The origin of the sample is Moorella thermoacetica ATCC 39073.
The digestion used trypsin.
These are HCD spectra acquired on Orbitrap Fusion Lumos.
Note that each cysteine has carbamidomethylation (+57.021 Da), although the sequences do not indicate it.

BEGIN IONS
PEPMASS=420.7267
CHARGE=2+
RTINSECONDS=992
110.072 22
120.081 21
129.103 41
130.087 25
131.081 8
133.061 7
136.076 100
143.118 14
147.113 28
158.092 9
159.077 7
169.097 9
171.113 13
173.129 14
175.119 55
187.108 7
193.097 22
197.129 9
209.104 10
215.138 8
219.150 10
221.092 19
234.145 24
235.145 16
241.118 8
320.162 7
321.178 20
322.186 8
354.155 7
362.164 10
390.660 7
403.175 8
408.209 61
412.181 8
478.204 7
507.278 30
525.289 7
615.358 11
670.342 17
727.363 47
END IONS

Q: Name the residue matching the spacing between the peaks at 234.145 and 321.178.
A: The gap comes to 87.033. The residue that fits is serine (S), residue mass 87.032.

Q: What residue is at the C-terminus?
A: K, that is, lysine.

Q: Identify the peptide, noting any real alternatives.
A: LGYVSSSK
Confidence in the match: almost certain

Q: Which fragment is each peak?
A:
m/z 136.076: imm(Y)
m/z 408.209: y4
m/z 727.363: y7
m/z 129.103: y1-H2O
m/z 507.278: y5
m/z 147.113: y1
m/z 130.087: y1-NH3
m/z 234.145: y2
m/z 193.097: int(GY-CO)
m/z 321.178: y3
m/z 221.092: int(GY)
m/z 670.342: y6
m/z 143.118: a2
m/z 171.113: b2
m/z 169.097: int(VS-H2O)
m/z 187.108: int(VS)
m/z 320.162: int(GYV)

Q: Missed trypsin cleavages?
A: No site was missed.